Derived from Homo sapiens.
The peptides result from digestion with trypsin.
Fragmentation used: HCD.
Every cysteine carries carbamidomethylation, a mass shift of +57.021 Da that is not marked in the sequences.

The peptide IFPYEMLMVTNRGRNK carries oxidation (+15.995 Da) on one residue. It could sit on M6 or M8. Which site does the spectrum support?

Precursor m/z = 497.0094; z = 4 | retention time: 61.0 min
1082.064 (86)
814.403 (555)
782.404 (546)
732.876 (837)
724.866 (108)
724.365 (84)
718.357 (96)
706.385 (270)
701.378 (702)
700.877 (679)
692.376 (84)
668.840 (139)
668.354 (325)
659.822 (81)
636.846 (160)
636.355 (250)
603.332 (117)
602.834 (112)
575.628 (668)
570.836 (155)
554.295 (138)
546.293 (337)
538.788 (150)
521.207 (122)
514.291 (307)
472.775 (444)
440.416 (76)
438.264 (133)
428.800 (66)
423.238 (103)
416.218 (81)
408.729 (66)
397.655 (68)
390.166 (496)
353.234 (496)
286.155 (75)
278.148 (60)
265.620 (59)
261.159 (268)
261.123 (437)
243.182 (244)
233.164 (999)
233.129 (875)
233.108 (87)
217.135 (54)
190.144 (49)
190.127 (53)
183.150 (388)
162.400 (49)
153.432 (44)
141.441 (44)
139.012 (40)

The position is M8, as in IFPYEMLM[+15.9949]VTNRGRNK. Ion evidence (y9++ at 546.293 and y10++ at 602.834) fits M8, not M6.

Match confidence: very strong, 98%
Annotated peaks: y7++ = 423.238, y8++ = 472.775, y9++ = 546.293, y10++ = 602.834, y11++ = 668.354, y12++ = 732.876, y13++ = 814.403, b2 = 261.159, b14+++ = 575.628, y9-CH4SO++ = 514.291, y10-CH4SO++ = 570.836, y11-CH4SO++ = 636.355, y12-CH4SO++ = 700.877, y12-NH3++ = 724.365, y13-CH4SO++ = 782.404, a2 = 233.164, int(PYE) = 390.166, int(PYEM) = 521.207, y10++ 13C = 603.332, y12-CH4SO++ 13C = 701.378, y12-NH3++ 13C = 724.866